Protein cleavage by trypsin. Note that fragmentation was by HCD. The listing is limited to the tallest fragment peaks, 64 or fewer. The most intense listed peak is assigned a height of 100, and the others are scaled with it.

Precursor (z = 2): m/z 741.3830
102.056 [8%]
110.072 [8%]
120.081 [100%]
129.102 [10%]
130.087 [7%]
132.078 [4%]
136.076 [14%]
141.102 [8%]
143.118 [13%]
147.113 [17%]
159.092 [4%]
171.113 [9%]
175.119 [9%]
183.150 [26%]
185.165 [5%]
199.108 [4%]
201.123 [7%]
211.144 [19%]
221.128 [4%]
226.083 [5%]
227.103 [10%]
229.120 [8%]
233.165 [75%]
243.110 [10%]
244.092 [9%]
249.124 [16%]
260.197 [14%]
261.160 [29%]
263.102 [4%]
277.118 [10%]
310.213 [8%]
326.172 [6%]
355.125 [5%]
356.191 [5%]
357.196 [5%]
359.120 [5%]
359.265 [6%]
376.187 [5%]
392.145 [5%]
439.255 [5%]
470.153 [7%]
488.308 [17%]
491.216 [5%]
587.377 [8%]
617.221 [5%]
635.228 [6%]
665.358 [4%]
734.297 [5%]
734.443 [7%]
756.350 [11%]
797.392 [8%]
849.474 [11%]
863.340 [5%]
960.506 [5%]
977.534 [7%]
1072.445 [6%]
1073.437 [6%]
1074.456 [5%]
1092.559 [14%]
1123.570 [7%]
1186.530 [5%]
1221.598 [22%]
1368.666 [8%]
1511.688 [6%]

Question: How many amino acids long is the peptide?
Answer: Number of residues: 12.

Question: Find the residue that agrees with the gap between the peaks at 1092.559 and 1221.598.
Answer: Taking the difference yields 129.039, in agreement with glutamate (E), residue mass 129.043.

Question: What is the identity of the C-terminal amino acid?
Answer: Lysine (K)

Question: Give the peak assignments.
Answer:
| m/z | ion |
|---|---|
| 120.081 | F immonium |
| 233.165 | a2+ |
| 261.160 | b2+ |
| 1221.598 | y10+ |
| 488.308 | y4+ |
| 147.113 | y1+ |
| 249.124 | int. FE-CO |
| 1092.559 | y9+ |
| 260.197 | y2+ |
| 849.474 | y7+ |
| 277.118 | int. FE |
| 129.102 | y1-H2O+ |
| 244.092 | int. DQ |
| 1368.666 | y11+ |
| 587.377 | y5+ |
| 102.056 | E immonium |
| 229.120 | int. VE |
| 734.443 | y6+ |
| 977.534 | y8+ |
| 130.087 | y1-NH3+ |
| 201.123 | int. VE-CO |
| 359.265 | y3+ |
| 491.216 | int. DFVE |
| 392.145 | int. FED |
| 960.506 | y8-NH3+ |
| 359.120 | int. DQD |
| 376.187 | int. FVE |
| 263.102 | int. DF |

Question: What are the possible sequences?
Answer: IFEDQDFVEVLK - firm